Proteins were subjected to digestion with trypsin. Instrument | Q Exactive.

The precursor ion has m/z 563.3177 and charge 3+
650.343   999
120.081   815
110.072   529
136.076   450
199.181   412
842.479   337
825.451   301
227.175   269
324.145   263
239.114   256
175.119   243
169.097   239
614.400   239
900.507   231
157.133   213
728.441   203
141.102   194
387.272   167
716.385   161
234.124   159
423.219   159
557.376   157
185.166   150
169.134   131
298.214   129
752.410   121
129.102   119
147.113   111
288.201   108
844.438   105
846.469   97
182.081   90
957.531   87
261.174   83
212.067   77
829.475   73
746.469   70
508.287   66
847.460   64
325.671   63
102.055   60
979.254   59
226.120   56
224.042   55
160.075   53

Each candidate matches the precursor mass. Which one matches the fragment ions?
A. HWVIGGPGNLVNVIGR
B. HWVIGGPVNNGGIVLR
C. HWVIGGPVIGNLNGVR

HWVIGGPVNNGGIVLR, labeled B. Ion matches (b and y): 5 for A, 12 for B and 7 for C.

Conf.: very high
Fragment matches: 650.343 is b6; 110.072 is immonium H; 842.479 is y8; 825.451 is y8-NH3; 324.145 is b2; 175.119 is y1; 614.400 is y6; 728.441 is y7; 387.272 is y3; 423.219 is b3; 557.376 is y5; 288.201 is y2; 846.469 is b8; 325.671 is b6 2+